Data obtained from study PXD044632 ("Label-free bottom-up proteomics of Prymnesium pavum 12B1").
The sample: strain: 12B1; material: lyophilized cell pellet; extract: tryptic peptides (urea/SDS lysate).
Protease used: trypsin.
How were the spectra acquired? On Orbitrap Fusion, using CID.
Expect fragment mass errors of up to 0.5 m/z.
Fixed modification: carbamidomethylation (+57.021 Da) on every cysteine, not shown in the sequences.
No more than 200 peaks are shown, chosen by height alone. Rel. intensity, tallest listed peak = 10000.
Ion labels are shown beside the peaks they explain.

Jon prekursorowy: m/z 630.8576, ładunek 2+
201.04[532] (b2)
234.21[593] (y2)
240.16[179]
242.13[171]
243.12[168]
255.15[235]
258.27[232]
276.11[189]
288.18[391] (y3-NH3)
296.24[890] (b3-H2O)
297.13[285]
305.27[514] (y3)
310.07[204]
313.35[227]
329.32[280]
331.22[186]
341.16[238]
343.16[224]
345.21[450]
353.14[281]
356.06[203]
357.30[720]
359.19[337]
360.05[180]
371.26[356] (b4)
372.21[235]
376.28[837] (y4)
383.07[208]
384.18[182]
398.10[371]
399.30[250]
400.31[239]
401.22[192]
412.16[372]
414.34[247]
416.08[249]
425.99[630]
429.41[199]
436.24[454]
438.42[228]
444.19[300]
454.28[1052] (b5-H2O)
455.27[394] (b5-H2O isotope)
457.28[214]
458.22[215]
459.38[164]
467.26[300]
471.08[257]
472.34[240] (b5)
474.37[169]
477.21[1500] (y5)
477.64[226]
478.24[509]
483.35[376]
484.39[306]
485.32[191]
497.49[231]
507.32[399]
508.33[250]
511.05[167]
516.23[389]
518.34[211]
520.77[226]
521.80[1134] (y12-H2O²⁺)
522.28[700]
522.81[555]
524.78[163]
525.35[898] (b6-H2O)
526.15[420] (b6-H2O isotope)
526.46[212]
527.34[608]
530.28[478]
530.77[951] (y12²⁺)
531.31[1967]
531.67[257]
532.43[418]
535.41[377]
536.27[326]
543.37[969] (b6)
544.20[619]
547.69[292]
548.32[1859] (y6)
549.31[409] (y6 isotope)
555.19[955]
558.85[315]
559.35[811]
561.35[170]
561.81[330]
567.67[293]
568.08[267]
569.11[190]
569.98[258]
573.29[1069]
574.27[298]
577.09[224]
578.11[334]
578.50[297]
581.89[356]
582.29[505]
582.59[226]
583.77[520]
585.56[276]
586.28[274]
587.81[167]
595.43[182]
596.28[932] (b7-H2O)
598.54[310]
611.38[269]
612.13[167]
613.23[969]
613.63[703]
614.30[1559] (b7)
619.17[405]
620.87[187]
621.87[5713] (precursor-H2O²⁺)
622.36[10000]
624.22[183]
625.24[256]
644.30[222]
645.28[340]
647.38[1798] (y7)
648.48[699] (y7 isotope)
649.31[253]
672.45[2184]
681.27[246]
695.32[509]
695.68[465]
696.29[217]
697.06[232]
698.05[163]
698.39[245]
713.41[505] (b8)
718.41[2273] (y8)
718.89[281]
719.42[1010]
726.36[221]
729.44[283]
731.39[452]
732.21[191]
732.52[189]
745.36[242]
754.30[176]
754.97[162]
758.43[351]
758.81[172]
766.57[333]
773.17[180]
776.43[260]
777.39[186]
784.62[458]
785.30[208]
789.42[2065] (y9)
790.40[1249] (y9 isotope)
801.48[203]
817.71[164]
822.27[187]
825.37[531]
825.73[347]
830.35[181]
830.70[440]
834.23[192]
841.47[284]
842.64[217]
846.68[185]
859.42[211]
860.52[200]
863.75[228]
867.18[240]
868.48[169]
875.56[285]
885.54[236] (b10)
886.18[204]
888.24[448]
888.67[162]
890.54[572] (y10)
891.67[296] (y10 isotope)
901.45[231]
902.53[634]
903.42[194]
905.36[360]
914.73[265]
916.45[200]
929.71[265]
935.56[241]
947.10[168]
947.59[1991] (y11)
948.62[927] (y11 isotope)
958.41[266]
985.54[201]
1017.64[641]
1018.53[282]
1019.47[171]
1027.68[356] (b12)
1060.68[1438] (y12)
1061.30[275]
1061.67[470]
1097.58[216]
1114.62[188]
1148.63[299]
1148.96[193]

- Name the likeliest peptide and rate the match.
  ISLGTAAVATAASK
ID confidence: 99%